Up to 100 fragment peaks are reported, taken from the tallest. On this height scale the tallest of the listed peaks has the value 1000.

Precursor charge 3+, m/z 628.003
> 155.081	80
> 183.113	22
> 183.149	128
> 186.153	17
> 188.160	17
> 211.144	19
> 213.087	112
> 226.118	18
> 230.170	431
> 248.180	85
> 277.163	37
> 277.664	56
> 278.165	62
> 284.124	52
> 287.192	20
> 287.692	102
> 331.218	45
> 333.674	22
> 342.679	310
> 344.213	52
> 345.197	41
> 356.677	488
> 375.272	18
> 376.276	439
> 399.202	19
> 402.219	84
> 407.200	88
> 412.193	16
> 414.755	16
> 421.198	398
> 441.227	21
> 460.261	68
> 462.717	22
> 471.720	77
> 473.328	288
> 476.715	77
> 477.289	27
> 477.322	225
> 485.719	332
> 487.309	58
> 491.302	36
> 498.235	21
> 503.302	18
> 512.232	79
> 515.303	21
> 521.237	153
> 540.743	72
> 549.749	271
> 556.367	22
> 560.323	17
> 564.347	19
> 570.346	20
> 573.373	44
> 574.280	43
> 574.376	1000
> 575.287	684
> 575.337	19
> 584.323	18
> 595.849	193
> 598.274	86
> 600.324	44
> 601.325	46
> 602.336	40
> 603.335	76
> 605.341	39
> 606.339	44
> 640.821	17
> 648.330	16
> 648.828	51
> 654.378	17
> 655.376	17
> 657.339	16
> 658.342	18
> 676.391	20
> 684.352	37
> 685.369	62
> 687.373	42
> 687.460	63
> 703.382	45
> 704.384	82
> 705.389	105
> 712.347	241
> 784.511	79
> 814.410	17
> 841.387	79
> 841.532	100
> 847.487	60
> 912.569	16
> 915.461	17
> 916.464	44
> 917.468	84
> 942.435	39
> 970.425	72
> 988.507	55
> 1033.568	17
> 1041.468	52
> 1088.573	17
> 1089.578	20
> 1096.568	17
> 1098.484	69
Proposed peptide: (+229.16)-TEDHEEAGPLPTK(+229.16)
Est. probability: 99%
Molecular formula: C76[13C]8H134N18[15N]2O28
Theoretical neutral mass: 1880.9886 Da
Explained intensity: 65%
From protein: Transmembrane protein 59 (TMEM59, Q9BXS4)
Residues: 303-315
Organism: Homo sapiens
Measured neutral mass: 1880.987 Da
Order taken from the database: none
Assignments: y1 +K(+229.16) 376.28; y2 +T 477.32; y3 +P 574.38; y3^2 287.69; y4 +L 687.46; y5 +P 784.51; y6 +G 841.53; y7 +A 912.57; b1 +(+229.16)-T 331.22; b2 +E 460.26; b3 +D 575.29; b4 +H 712.35; b4^2 356.68; b5 +E 841.39; b5^2 421.20; b6 +E 970.43; b6^2 485.72; b7 +A 1041.47; b7^2 521.24; b8 +G 1098.48; b8^2 549.75; b9^2 +P 598.27; y3-H2O 556.37; b5-H2O^2 412.19; b6-H2O^2 476.72; b7-H2O^2 512.23; b8-H2O^2 540.74; a4 684.35; a6 942.44; internal GP 155.08; internal PL-CO 183.15; internal PL 211.14; internal AGP 226.12; intact tag 230.17

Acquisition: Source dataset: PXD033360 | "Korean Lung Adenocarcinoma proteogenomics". The sample originates from Homo sapiens. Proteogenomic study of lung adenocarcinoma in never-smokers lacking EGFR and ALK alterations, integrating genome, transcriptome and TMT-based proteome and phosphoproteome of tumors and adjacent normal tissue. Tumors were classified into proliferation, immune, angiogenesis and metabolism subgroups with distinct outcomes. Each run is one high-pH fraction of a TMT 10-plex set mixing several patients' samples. Conditions of this sample: material: lung tissue; clinical group: never-smoker lung adenocarcinoma without EGFR or ALK alteration; extract: tryptic peptides, high-pH reversed-phase fraction, global proteome; fraction: 13. Digestion was done with trypsin. Fragmentation was carried out by HCD, with Q Exactive as the instrument.